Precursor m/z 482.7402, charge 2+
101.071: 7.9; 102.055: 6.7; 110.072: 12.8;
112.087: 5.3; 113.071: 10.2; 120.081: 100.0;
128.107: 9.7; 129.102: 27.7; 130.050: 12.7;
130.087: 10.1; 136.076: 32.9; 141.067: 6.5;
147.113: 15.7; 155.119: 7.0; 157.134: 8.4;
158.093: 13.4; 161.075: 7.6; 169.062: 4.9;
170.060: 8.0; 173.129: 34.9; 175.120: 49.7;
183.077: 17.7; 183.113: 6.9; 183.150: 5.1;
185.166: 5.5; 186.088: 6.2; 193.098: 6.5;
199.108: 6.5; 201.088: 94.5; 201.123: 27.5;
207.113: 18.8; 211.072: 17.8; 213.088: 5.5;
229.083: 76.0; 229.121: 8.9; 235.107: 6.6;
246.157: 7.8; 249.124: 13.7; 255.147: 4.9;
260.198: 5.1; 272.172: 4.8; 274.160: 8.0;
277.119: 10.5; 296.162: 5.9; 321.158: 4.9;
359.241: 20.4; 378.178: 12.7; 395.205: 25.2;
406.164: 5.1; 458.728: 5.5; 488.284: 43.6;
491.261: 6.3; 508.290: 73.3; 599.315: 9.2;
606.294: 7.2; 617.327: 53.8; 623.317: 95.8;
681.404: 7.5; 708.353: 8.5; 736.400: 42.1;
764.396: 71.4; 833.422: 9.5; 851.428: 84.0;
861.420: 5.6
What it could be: {"[+42.0106]-DAIDIGYR": "likely, 80%"}
Explained peaks:
101.071: 7.9 <unassigned>; 102.055: 6.7 <unassigned>; 110.072: 12.8 <unassigned>;
112.087: 5.3 <imm(R-NH3)>; 113.071: 10.2 <unassigned>; 120.081: 100.0 <unassigned>;
128.107: 9.7 <unassigned>; 129.102: 27.7 <unassigned>; 130.050: 12.7 <a1>;
130.087: 10.1 <unassigned>; 136.076: 32.9 <imm(Y)>; 141.067: 6.5 <unassigned>;
147.113: 15.7 <unassigned>; 155.119: 7.0 <unassigned>; 157.134: 8.4 <unassigned>;
158.093: 13.4 <y1-NH3>; 161.075: 7.6 <unassigned>; 169.062: 4.9 <unassigned>;
170.060: 8.0 <unassigned>; 173.129: 34.9 <unassigned>; 175.120: 49.7 <y1>;
183.077: 17.7 <unassigned>; 183.113: 6.9 <unassigned>; 183.150: 5.1 <unassigned>;
185.166: 5.5 <unassigned>; 186.088: 6.2 <unassigned>; 193.098: 6.5 <unassigned>;
199.108: 6.5 <unassigned>; 201.088: 94.5 <a2>; 201.123: 27.5 <internal ID-CO>;
207.113: 18.8 <unassigned>; 211.072: 17.8 <b2-H2O>; 213.088: 5.5 <unassigned>;
229.083: 76.0 <b2>; 229.121: 8.9 <internal ID>; 235.107: 6.6 <unassigned>;
246.157: 7.8 <unassigned>; 249.124: 13.7 <unassigned>; 255.147: 4.9 <unassigned>;
260.198: 5.1 <unassigned>; 272.172: 4.8 <unassigned>; 274.160: 8.0 <unassigned>;
277.119: 10.5 <unassigned>; 296.162: 5.9 <unassigned>; 321.158: 4.9 <y2-NH3>;
359.241: 20.4 <unassigned>; 378.178: 12.7 <y3-NH3>; 395.205: 25.2 <y3>;
406.164: 5.1 <unassigned>; 458.728: 5.5 <unassigned>; 488.284: 43.6 <unassigned>;
491.261: 6.3 <y4-NH3>; 508.290: 73.3 <y4>; 599.315: 9.2 <unassigned>;
606.294: 7.2 <y5-NH3>; 617.327: 53.8 <unassigned>; 623.317: 95.8 <y5>;
681.404: 7.5 <unassigned>; 708.353: 8.5 <unassigned>; 736.400: 42.1 <y6>;
764.396: 71.4 <unassigned>; 833.422: 9.5 <unassigned>; 851.428: 84.0 <unassigned>;
861.420: 5.6 <unassigned>

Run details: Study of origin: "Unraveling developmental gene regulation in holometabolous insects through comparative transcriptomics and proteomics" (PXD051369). Organism(s): Bombyx mori. The sample: material: whole animal; time: pupa, day 3 post-pupation; stage: pupa. Peptides were produced with trypsin as the protease. The instrument in this experiment was Orbitrap Exploris 480; ions were fragmented by HCD.